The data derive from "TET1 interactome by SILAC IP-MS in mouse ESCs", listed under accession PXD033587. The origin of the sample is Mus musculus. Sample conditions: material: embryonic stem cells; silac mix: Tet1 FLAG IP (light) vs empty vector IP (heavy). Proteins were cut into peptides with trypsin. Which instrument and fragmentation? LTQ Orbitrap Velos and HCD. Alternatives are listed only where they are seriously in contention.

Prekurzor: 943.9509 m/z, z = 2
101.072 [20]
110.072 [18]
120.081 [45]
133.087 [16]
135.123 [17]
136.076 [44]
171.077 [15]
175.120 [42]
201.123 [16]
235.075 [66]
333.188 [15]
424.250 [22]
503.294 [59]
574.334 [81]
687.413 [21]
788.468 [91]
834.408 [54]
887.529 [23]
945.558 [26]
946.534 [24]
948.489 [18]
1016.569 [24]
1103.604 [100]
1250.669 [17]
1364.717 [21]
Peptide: M[Oxidation]SSNSNFSEVTLAGLASR (confidence 99%)
Modifications: oxidation on M1
Calculated mass: 1885.8840 Da
Share of listed intensity explained: 71%
Bond coverage: 12 of 17
Protein's organism: Mus musculus
Observed mass: 1885.887 Da
Interpreted peaks:
101.072 [20] [unassigned]
110.072 [18] [unassigned]
120.081 [45] [Imm-F]
133.087 [16] [unassigned]
135.123 [17] [unassigned]
136.076 [44] [unassigned]
171.077 [15] [b2-64]
175.120 [42] [y1]
201.123 [16] [internal-VT]
235.075 [66] [b2]
333.188 [15] [y3]
424.250 [22] [unassigned]
503.294 [59] [y5]
574.334 [81] [y6]
687.413 [21] [y7]
788.468 [91] [y8]
834.408 [54] [unassigned]
887.529 [23] [y9]
945.558 [26] [unassigned]
946.534 [24] [unassigned]
948.489 [18] [unassigned]
1016.569 [24] [y10]
1103.604 [100] [y11]
1250.669 [17] [y12]
1364.717 [21] [y13]